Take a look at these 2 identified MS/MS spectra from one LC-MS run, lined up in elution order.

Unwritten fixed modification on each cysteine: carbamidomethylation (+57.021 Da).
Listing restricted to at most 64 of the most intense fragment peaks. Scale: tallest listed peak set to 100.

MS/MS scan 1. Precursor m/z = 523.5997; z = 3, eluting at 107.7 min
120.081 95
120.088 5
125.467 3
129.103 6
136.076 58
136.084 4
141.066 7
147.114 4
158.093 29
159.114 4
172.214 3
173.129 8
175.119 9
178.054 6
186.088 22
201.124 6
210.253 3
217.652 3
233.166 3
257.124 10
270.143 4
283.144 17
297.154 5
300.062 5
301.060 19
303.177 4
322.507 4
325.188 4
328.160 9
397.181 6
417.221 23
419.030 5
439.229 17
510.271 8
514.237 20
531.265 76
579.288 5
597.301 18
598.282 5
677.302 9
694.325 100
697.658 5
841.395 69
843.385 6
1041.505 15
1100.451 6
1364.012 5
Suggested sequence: NAAASLSLFYNNGAR [0.99]
Mods: none; Chemical formula: C68H105N21O22; Monoisotopic mass: 1567.7743 Da; Precursor error: +1.9 ppm; Organism: Homo sapiens; Measured neutral mass: 1567.777 Da; Order taken from the database: N1-A2, S5-L6, S7-L8, G13-A14
Explained peaks: 175.119 -> y(1), 303.177 -> y(3), 417.221 -> y(4), 531.265 -> y(5), 694.325 -> y(6), 841.395 -> y(7), 1041.505 -> y(9), 186.088 -> b(2), 257.124 -> b(3), 328.160 -> b(4), 514.237 -> y(5)-NH3, 677.302 -> y(6)-NH3, 397.181 -> b(5)-H2O, 510.271 -> b(6)-H2O, 597.301 -> b(7)-H2O, 598.282 -> b(7)-NH3, 158.093 -> a(2), 173.129 -> SL-CO internal, 201.124 -> SL internal, 120.081 -> immonium F, 136.076 -> immonium Y

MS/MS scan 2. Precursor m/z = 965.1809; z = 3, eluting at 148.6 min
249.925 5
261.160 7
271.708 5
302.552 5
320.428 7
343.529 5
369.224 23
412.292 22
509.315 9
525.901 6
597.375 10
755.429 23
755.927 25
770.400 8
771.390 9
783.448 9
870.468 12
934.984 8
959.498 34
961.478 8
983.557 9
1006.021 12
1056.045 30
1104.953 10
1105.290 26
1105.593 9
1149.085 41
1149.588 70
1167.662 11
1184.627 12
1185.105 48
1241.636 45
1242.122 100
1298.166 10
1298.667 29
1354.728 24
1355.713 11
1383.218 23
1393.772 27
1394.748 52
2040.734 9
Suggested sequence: KGLINAWTAAENDRWPWIQINLQR [0.90]
Mods: none; Chemical formula: C132H201N39O35; Monoisotopic mass: 2892.5147 Da; Precursor error: +2.1 ppm; Organism: Homo sapiens; Measured neutral mass: 2892.521 Da; Order taken from the database: G2-L3, N5-A6, T8-D13, R14-W15, P16-R24
Explained peaks: 1167.662 -> y(9), 755.429 -> y(11) 2+, 1056.045 -> y(17) 2+, 1149.085 -> y(18) 2+, 1241.636 -> y(20) 2+, 1298.166 -> y(21) 2+, 1383.218 -> y(23) 2+, 412.292 -> b(4), 597.375 -> b(6), 783.448 -> b(7), 961.478 -> y(15)-NH3 2+, 509.315 -> b(5)-NH3, 959.498 -> precursor-NH3 3+, 755.927 -> y(11) 2+ isotope, 1149.588 -> y(18) 2+ isotope, 1298.667 -> y(21) 2+ isotope

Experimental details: The sample was obtained from Homo sapiens. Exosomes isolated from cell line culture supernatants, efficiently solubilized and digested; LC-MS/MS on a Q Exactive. Conditions of this sample: strain: OVCAR433; material: exosomes from cell culture; health: epithelial ovarian cancer; method: Q Exactive LC-MS/MS. The sample was digested using trypsin. Fragmentation by HCD.